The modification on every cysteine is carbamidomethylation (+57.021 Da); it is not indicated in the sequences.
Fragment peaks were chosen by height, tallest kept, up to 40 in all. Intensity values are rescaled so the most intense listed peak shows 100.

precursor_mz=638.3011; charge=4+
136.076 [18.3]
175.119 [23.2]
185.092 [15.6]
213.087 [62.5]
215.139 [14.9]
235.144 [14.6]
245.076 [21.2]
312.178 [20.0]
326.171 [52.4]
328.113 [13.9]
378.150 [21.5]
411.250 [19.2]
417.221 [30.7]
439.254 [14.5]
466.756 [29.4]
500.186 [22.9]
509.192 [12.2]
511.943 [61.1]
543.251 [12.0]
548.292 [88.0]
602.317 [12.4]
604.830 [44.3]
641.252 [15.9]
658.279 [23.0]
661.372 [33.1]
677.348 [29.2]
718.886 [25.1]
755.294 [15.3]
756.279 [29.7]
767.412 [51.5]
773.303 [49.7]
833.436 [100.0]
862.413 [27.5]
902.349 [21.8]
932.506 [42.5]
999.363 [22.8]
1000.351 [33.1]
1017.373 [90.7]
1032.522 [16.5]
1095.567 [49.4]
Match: QREEDDEDPDLIYVGVEHVHR (0.99)
Modifications: none | Formula: C108H164N32O40 | Precursor mass error: -1.2 ppm | Cleavages seen: 15 of 20 | Protein match: Zinc finger protein 280A (ZNF280A, P59817) | Residues: 22-42 | Taxon: Homo sapiens | Observed mass: 2549.175 Da | Order taken from the database: Q1-E4, G15-V16, E17-H18
Interpreted peaks:
y1 175.119
y2 312.178
y3 411.250
y5 677.348
y7 833.436
y7 2+ 417.221
y8 932.506
y8 2+ 466.756
y9 1095.567
y9 2+ 548.292
y10 2+ 604.830
y11 2+ 661.372
y12 2+ 718.886
y13 2+ 767.412
y13 3+ 511.943
b4 543.251
b5 658.279
b6 773.303
b7 902.349
b8 1017.373
b8 2+ 509.192
b5-NH3 641.252
b6-H2O 755.294
b6-NH3 756.279
b6-H2O 2+ 378.150
b8-H2O 999.363
b8-NH3 1000.351
b8-H2O 2+ 500.186
internal-DP-CO 185.092
internal-DP 213.087
internal-ED 245.076
internal-PDL 326.171
internal-DPD 328.113
internal-PDLI 439.254
internal-PDLIY 602.317
imm(Y) 136.076

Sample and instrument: The sample was sourced from Homo sapiens. Proteolysis: trypsin. How were the ions fragmented? By HCD.